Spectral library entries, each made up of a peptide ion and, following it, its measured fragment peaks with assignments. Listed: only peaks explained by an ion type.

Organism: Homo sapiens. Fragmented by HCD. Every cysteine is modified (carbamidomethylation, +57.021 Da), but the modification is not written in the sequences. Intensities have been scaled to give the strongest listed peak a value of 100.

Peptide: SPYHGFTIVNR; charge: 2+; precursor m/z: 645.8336
  Mz:110.071, I:19, annotation:imm H
  Mz:136.076, I:18, annotation:imm Y
  Mz:157.097, I:12, annotation:a2+
  Mz:175.119, I:14, annotation:y1+
  Mz:185.092, I:12, annotation:b2+
  Mz:273.136, I:4, annotation:int. YH-CO
  Mz:289.165, I:4, annotation:y2+
  Mz:301.128, I:7, annotation:int. YH
  Mz:330.145, I:6, annotation:b3-H2O+
  Mz:348.156, I:4, annotation:b3+
  Mz:388.232, I:3, annotation:y3+
  Mz:457.220, I:5, annotation:a4+
  Mz:472.258, I:48, annotation:y8++
  Mz:485.214, I:14, annotation:b4+
  Mz:553.791, I:13, annotation:y9++
  Mz:602.358, I:5, annotation:y5+
  Mz:637.319, I:7, annotation:precursor-NH3++
  Mz:749.429, I:17, annotation:y6+
  Mz:806.453, I:100, annotation:y7+
  Mz:943.508, I:28, annotation:y8+
  Mz:1106.571, I:13, annotation:y9+
Estimated confidence: secure

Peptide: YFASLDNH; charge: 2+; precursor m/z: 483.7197
  Mz:110.072, I:10, annotation:imm H
  Mz:120.081, I:36, annotation:imm F
  Mz:136.076, I:95, annotation:imm Y
  Mz:156.077, I:21, annotation:y1+
  Mz:159.077, I:1, annotation:int. AS
  Mz:173.129, I:2, annotation:int. SL-CO
  Mz:191.118, I:3, annotation:int. FA-CO
  Mz:201.124, I:2, annotation:int. SL
  Mz:219.113, I:3, annotation:int. FA
  Mz:252.109, I:5, annotation:y2-H2O+
  Mz:253.093, I:6, annotation:y2-NH3+
  Mz:270.121, I:21, annotation:y2+
  Mz:283.145, I:100, annotation:a2+
  Mz:311.140, I:25, annotation:b2+
  Mz:367.136, I:1, annotation:y3-H2O+
  Mz:368.120, I:5, annotation:y3-NH3+
  Mz:382.174, I:4, annotation:b3+
  Mz:385.147, I:14, annotation:y3+
  Mz:393.186, I:1, annotation:y7-H2O++
  Mz:481.209, I:2, annotation:y4-NH3+
  Mz:498.232, I:10, annotation:y4+
  Mz:567.256, I:4, annotation:y5-H2O+
  Mz:568.242, I:6, annotation:y5-NH3+
  Mz:585.264, I:26, annotation:y5+
  Mz:638.293, I:13, annotation:y6-H2O+
  Mz:639.278, I:17, annotation:y6-NH3+
  Mz:656.301, I:66, annotation:y6+
  Mz:785.366, I:1, annotation:y7-H2O+
  Mz:786.345, I:3, annotation:y7-NH3+
  Mz:803.367, I:15, annotation:y7+
Estimated confidence: secure

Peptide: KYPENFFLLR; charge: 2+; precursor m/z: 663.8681
  Mz:101.108, I:5, annotation:a1+
  Mz:120.082, I:10, annotation:imm F
  Mz:136.077, I:26, annotation:imm Y
  Mz:158.093, I:3, annotation:y1-NH3+
  Mz:175.120, I:30, annotation:y1+
  Mz:199.109, I:23, annotation:int. PE-CO
  Mz:227.104, I:21, annotation:int. PE
  Mz:233.130, I:2, annotation:int. YP-CO
  Mz:234.126, I:2, annotation:int. NF-CO
  Mz:261.125, I:2, annotation:int. YP
  Mz:262.120, I:2, annotation:int. NF
  Mz:264.172, I:4, annotation:a2+
  Mz:271.179, I:4, annotation:y2-NH3+
  Mz:274.157, I:13, annotation:b2-H2O+
  Mz:275.141, I:7, annotation:b2-NH3+
  Mz:288.205, I:5, annotation:y2+
  Mz:292.167, I:10, annotation:b2+
  Mz:341.148, I:17, annotation:int. PEN
  Mz:384.263, I:2, annotation:y3-NH3+
  Mz:391.163, I:2, annotation:int. ENF
  Mz:401.290, I:6, annotation:y3+
  Mz:409.190, I:5, annotation:int. NFF
  Mz:488.218, I:7, annotation:int. PENF
  Mz:531.331, I:2, annotation:y4-NH3+
  Mz:548.359, I:11, annotation:y4+
  Mz:635.288, I:5, annotation:int. PENFF
  Mz:695.429, I:11, annotation:y5+
  Mz:748.373, I:5, annotation:int. PENFFL
  Mz:792.446, I:4, annotation:y6-NH3+
  Mz:809.474, I:39, annotation:y6+
  Mz:920.507, I:3, annotation:y7-H2O+
  Mz:921.493, I:4, annotation:y7-NH3+
  Mz:938.518, I:28, annotation:y7+
  Mz:1018.546, I:3, annotation:y8-NH3+
  Mz:1035.570, I:100, annotation:y8+
  Mz:1198.633, I:12, annotation:y9+
Estimated confidence: secure